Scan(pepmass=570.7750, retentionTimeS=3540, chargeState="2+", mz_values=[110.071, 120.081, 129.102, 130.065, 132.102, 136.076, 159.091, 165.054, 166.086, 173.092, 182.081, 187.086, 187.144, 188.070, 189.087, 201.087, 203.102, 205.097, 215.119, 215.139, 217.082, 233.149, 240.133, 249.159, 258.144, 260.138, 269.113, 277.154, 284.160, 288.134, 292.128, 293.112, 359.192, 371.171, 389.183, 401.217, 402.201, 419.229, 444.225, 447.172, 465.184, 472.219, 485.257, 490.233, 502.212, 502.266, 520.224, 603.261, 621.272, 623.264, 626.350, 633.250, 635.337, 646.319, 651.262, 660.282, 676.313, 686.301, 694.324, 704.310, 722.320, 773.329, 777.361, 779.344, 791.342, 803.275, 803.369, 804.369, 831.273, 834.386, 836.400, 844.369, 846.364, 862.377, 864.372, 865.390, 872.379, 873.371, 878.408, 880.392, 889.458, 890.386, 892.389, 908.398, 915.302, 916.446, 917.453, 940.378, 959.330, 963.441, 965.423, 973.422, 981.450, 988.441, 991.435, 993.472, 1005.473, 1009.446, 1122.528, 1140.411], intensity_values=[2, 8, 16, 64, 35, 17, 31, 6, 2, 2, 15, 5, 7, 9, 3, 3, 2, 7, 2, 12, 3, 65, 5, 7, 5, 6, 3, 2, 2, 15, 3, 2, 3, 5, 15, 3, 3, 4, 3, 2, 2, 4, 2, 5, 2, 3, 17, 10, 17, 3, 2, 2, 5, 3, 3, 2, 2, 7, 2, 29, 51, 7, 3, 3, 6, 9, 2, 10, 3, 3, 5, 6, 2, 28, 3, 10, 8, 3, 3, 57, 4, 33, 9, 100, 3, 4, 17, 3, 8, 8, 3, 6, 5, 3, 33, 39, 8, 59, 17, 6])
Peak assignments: 132.10 y1 +L | 233.15 y2 +T | 419.23 y3 +W | 258.14 b2 +KE | 389.18 b3 +M | 520.22 b4 +M | 621.27 b5 +T | 722.32 b6 +T | 908.40 b7 +W | 1009.45 b8 +T | 215.14 y2-18 | 401.22 y3-18 | 502.27 y4-18 | 865.39 y7-18 | 240.13 b2-18 | 371.17 b3-18 | 502.21 b4-18 | 603.26 b5-18 | 704.31 b6-18 | 890.39 b7-18 | 991.44 b8-18 | 694.32 a6 | 981.45 a8 | 203.10 TT internal | 260.14 TW-28 internal | 288.13 TW internal | 465.18 MMTT internal | 159.09 immonium W
Proposed peptide: KEMMTTWTL
Confidence: 0.99
PTMs: none | Mass error: -0.0 ppm | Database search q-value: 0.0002 | Protein match: Endoplasmic reticulum aminopeptidase 2 (ERAP2, Q6P179) | Protein positions: 535-543 | Species: Homo sapiens | Stretches of unproven order: K1-E2

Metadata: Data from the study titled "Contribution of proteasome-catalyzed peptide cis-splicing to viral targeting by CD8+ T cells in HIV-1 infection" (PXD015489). The sample was obtained from Homo sapiens. Sample conditions: strain: C8166; material: T cell line cells; treatment: uninfected; extract: HLA class I-bound peptides (W6/32 immunoprecipitation). No protease step here; the peptides were measured undigested. Tandem mass spectra were obtained on Orbitrap Fusion Lumos.